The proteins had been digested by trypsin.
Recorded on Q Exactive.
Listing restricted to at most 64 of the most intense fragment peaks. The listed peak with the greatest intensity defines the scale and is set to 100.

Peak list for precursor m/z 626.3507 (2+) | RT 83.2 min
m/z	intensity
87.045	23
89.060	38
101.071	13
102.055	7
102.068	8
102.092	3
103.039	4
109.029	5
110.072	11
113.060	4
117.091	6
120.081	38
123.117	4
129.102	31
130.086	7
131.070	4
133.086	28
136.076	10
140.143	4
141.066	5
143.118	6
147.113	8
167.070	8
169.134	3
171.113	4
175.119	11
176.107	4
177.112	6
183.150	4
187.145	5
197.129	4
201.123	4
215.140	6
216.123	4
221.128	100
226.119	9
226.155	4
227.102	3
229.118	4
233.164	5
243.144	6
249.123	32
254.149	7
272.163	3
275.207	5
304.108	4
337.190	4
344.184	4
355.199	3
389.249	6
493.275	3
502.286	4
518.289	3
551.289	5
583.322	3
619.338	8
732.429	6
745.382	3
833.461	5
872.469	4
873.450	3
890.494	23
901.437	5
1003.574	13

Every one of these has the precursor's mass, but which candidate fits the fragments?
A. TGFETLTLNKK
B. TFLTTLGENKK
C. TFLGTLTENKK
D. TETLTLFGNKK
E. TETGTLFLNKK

C, i.e. TFLGTLTENKK.

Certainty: firm
Annotated peaks: [(102.055, "Imm-E"), (120.081, "Imm-F"), (129.102, "y1-H2O"), (130.086, "y1-NH3"), (143.118, "int LG-CO"), (147.113, "y1"), (171.113, "int LG"), (187.145, "int TL-CO"), (197.129, "int TL-H2O"), (215.140, "int TL"), (221.128, "a2"), (243.144, "int NK"), (249.123, "b2"), (275.207, "y2"), (389.249, "y3"), (502.286, "y9^2"), (518.289, "y4"), (619.338, "y5"), (732.429, "y6"), (833.461, "y7"), (872.469, "y8-H2O"), (890.494, "y8"), (1003.574, "y9")]